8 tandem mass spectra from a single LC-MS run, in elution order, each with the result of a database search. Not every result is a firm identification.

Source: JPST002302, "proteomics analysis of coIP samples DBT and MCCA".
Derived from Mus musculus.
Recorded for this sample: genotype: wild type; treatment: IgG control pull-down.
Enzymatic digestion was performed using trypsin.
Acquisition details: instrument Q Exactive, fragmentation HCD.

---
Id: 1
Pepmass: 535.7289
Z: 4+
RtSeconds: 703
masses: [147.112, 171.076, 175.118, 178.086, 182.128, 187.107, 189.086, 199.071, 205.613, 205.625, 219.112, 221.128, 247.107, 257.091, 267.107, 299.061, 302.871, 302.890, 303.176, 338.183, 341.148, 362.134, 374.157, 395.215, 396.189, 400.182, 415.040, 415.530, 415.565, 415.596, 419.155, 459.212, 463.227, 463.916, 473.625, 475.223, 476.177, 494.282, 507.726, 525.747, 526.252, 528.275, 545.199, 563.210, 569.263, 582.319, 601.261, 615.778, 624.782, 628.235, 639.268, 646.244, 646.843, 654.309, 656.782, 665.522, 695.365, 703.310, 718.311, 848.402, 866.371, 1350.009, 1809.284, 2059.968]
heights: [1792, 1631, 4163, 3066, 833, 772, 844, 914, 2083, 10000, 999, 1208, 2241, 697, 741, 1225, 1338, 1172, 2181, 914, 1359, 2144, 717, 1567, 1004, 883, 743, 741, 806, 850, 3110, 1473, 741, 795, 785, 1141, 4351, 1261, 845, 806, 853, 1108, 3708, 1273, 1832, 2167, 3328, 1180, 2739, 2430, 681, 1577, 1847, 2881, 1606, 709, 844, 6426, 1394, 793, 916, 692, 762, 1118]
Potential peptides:
* [Delta:H(2)C(2)]-YGDGGSTFQSTTGHC[Carbamidomethyl]VHM[Oxidation]R	probable, 90%
Annotated peaks: {"b5": 476.177, "y1": 175.118, "b6-H2O": 545.199, "y10 2+": 601.261, "b4": 419.155, "y5-CH4SO": 654.309, "b2": 247.107, "b3": 362.134, "y10-CH4SO 2+": 569.263, "y11-NH3 2+": 656.782, "b7-H2O": 646.244, "y3-CH4SO": 395.215, "y3": 459.212, "y5": 718.311, "b6": 563.210, "y4-CH4SO": 494.282, "a2": 219.112}

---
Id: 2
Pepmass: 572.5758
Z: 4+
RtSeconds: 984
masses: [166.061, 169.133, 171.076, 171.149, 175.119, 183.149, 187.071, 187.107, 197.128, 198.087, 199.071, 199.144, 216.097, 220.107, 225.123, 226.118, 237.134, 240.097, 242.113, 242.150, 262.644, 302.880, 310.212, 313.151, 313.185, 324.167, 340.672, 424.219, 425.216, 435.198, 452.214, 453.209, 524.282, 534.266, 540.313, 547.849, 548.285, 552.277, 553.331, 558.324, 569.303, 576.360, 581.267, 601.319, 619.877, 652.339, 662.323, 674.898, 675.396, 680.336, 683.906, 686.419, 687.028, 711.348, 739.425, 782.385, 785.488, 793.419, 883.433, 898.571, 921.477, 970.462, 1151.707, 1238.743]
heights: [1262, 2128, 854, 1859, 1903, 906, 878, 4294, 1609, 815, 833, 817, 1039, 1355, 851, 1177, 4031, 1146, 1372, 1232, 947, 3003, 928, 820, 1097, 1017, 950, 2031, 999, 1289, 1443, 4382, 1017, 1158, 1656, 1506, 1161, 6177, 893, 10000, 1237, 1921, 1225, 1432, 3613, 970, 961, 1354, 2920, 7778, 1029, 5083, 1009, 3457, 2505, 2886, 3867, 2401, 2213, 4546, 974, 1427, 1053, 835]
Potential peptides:
* VHSEVQLQQSGPVLVKPGASVK	confident, 99%
Annotated peaks: {"y6": 558.324, "b6": 680.336, "b5": 552.277, "y7": 686.419, "y9": 898.571, "b4": 453.209, "internal-SV": 187.107, "b2": 237.134, "y8": 785.488, "y13 2+": 619.877, "y14-NH3 2+": 675.396, "y15-NH3 2+": 739.425, "b7": 793.419, "internal-PV-CO": 169.133, "y12 2+": 576.360, "y6-H2O": 540.313, "internal-PV": 197.128, "y11 2+": 547.849, "internal-SGP": 242.113, "y14-H2O 2+": 674.898, "b4-H2O": 435.198, "internal-QL": 242.150, "internal-PGA": 226.118, "b5-H2O": 534.266, "y12": 1151.707, "internal-QS": 216.097, "y14 2+": 683.906, "b3": 324.167, "a5": 524.282, "a4": 425.216, "b8": 921.477, "a6": 652.339, "b6-H2O": 662.323, "b6 2+": 340.672, "internal-PVL": 310.212, "y13": 1238.743, "internal-PGAS": 313.151, "internal-QS-H2O": 198.087}

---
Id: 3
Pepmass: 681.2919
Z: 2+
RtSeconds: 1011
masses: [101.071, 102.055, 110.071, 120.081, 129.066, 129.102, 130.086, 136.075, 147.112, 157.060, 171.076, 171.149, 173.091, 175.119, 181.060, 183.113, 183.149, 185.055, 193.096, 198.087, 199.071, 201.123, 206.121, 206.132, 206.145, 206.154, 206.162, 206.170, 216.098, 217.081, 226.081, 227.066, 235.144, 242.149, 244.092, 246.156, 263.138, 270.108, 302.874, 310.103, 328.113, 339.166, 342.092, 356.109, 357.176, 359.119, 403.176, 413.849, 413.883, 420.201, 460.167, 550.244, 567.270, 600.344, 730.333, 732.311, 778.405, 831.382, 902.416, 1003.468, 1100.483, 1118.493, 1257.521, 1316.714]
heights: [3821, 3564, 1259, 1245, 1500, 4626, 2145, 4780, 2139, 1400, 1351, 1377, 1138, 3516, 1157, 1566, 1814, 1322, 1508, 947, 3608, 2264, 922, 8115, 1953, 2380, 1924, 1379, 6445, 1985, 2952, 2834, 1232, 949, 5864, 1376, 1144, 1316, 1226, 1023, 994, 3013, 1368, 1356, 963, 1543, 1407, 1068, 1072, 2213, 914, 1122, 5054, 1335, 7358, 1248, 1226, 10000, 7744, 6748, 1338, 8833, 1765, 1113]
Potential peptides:
* NEDTATYFC[Propionamide]AR	probable, 90%
Annotated peaks: {"y6": 831.382, "y9": 1118.493, "y7": 902.416, "y5": 730.333, "y8": 1003.468, "a2": 216.098, "b2": 244.092, "y4": 567.270, "immonium Y": 136.075, "internal-DT-H2O": 199.071, "immonium E": 102.055, "y1": 175.119, "b2-H2O": 226.081, "b2-NH3": 227.066, "y3": 420.201, "internal-DT": 217.081, "b3": 359.119, "y3-NH3": 403.176, "y2": 246.156, "b3-NH3": 342.092, "y9-H2O": 1100.483, "immonium F": 120.081, "internal-TA": 173.091, "y4-NH3": 550.244, "b4": 460.167}

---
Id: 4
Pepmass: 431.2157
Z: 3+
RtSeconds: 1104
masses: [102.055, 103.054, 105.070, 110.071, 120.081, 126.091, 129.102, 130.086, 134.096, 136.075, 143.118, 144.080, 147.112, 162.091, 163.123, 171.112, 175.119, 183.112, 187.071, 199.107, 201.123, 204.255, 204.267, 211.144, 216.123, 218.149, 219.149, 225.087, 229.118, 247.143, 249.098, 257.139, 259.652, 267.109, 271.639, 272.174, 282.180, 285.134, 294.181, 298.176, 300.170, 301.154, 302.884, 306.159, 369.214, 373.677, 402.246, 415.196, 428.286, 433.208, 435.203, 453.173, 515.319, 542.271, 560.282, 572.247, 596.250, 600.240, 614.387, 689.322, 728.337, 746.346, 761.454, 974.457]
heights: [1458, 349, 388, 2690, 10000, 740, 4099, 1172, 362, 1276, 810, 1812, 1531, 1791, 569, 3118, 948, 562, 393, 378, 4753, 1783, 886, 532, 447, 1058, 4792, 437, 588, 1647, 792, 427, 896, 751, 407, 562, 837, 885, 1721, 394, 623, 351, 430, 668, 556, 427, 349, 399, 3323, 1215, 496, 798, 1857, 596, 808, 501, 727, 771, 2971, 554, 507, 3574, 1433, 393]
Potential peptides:
* LPGEYWLGNDK	likely, 70%
Annotated peaks: {"y1-H2O": 129.102, "b6": 746.346, "y1": 147.112, "immonium E": 102.055, "immonium Y": 136.075, "y4": 433.208, "y1-NH3": 130.086, "b5": 560.282, "b5-H2O": 542.271, "b2": 211.144, "b6-H2O": 728.337, "y4-H2O": 415.196}

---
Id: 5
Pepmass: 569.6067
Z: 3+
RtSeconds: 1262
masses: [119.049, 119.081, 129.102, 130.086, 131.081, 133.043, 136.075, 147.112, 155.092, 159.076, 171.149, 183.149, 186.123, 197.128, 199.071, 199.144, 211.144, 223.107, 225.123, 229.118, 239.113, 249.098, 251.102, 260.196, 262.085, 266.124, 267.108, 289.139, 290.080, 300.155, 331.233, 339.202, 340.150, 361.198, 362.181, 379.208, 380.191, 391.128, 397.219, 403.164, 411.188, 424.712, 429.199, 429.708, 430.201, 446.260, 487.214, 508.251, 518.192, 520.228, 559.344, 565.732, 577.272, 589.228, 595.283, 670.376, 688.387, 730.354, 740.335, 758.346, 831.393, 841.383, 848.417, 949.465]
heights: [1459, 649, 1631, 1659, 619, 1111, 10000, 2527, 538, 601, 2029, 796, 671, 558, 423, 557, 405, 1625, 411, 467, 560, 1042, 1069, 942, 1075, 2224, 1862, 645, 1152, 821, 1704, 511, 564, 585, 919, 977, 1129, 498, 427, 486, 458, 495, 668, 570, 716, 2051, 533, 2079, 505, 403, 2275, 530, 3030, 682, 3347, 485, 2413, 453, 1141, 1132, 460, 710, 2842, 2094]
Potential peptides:
* HQIQ[Deamidated]SYTC[Carbamidomethyl]EIDALK	likely, 75%
* HQ[Deamidated]IQSYTC[Carbamidomethyl]EIDALK	unlikely, 20%
The site of the modification is ambiguous.
Annotated peaks (top candidate): {"immonium Y": 136.075, "b5": 595.283, "b5-H2O": 577.272, "y7": 848.417, "y1": 147.112, "y6": 688.387, "y5": 559.344, "b2": 266.124, "y8": 949.465, "b4": 508.251, "y4": 446.260, "y3": 331.233, "y1-NH3": 130.086, "y1-H2O": 129.102, "internal-SY-CO": 223.107, "internal-C[Carbamidomethyl]E": 290.080, "b6-H2O": 740.335, "b6": 758.346, "immonium C(cam)": 133.043, "internal-TC[Carbamidomethyl]": 262.085, "internal-SY": 251.102, "b2-NH3": 249.098, "b3": 379.208, "y2": 260.196, "b3-NH3": 362.181, "internal-IDA": 300.155, "b7 2+": 430.201, "b7-H2O": 841.383, "internal-EIDA": 429.199, "b5-H2O 2+": 289.139, "b3-H2O": 361.198, "b9-H2O 2+": 565.732, "internal-C[Carbamidomethyl]EID": 518.192, "internal-TC[Carbamidomethyl]E": 391.128, "y7 2+": 424.712, "internal-C[Carbamidomethyl]EI": 403.164, "y6-H2O": 670.376, "internal-ID": 229.118, "y7-NH3": 831.393, "a6": 730.354}

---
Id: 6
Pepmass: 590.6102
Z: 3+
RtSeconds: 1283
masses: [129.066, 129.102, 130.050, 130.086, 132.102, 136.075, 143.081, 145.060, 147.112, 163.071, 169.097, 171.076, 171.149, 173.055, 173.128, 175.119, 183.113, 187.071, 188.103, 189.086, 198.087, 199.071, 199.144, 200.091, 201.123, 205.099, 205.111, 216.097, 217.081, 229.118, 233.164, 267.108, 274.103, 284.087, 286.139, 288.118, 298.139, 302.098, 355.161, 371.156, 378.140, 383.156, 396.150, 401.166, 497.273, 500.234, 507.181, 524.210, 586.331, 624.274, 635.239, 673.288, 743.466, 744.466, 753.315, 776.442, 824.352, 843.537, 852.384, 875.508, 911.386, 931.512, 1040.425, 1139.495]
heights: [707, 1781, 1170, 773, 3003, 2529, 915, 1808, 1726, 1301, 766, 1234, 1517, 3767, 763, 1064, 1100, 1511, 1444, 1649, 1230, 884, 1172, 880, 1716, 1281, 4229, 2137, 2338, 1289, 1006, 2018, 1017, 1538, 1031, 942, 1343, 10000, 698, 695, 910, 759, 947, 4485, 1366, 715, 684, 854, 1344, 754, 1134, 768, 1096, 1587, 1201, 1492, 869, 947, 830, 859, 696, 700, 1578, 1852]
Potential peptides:
* DGEVVSEATQ[Deamidated]QQHEVL	unlikely, 30%
* DGEVVSEATQQ[Deamidated]QHEVL	unlikely, 25%
* DGEVVSEATQQQ[Deamidated]HEVL	unlikely, 25%
The site of the modification is ambiguous.
Annotated peaks (top candidate): {"b3": 302.098, "b4": 401.166, "b2": 173.055, "y1": 132.102, "a2": 145.060, "b3-H2O": 284.087, "y4": 497.273, "internal-GEV": 286.139, "a3": 274.103, "internal-SEA": 288.118, "b4-H2O": 383.156, "b5": 500.234}

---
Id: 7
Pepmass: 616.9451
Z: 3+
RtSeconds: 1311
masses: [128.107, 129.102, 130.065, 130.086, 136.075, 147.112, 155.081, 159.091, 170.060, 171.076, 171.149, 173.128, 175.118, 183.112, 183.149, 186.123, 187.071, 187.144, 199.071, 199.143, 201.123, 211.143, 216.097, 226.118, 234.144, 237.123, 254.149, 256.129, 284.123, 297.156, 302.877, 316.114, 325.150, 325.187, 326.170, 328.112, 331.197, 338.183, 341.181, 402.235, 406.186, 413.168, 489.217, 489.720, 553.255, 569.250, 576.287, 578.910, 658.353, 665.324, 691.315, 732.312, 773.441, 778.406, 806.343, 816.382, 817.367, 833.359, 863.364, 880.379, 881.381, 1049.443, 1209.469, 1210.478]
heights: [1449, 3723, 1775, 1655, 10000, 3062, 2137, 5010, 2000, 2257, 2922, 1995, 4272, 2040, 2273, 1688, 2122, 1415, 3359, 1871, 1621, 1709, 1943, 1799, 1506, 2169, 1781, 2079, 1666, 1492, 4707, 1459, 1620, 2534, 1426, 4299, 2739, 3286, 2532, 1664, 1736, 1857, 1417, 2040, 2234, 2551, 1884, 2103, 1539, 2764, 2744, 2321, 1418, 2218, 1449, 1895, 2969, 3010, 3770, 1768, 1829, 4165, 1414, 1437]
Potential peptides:
* LPGEELC[Carbamidomethyl]WGDSHEYR selected as M+1	probable, 90%
Annotated peaks: {"immonium Y": 136.075, "immonium W": 159.091, "y1": 175.118, "y8": 1049.443, "y7": 863.364, "y2": 338.183, "y5": 691.315, "a2": 183.149, "y14 3+": 578.910, "internal-PGEE": 413.168, "b2": 211.143, "internal-PGE": 284.123, "internal-GEE": 316.114, "y6": 806.343, "y9 13C": 1210.478, "y9": 1209.469}

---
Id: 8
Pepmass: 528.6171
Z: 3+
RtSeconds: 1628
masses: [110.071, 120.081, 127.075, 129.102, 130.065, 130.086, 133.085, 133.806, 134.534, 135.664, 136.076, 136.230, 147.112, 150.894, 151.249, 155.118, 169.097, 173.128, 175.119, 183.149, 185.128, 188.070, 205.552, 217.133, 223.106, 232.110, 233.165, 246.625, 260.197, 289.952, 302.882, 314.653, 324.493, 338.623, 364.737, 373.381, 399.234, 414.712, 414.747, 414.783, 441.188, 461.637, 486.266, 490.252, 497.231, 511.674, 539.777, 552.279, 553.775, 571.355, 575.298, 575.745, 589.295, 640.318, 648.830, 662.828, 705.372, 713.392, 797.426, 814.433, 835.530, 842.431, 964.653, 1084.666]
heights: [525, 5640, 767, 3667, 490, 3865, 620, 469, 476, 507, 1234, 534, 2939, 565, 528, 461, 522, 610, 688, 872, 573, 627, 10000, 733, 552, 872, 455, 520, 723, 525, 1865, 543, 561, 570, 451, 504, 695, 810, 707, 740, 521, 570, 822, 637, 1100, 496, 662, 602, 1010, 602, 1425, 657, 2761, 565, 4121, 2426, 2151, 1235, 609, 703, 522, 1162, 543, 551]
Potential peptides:
* RIESLNEEIAFLK and a sodium ion in place of a proton (+21.982 Da), position not fixed by the fragments	probable, 90%
Annotated peaks: {"immonium F": 120.081, "y11-H2O 2+": 648.830, "y1-NH3": 130.086, "y1-H2O": 129.102, "y1": 147.112, "b10 2+": 589.295, "b11 2+": 662.828, "y12-H2O 2+": 705.372, "b6": 713.392, "b7": 842.431, "b8 2+": 497.231, "b9 2+": 553.775, "b4": 486.266, "y2": 260.197, "b3": 399.234, "internal-IA": 185.128}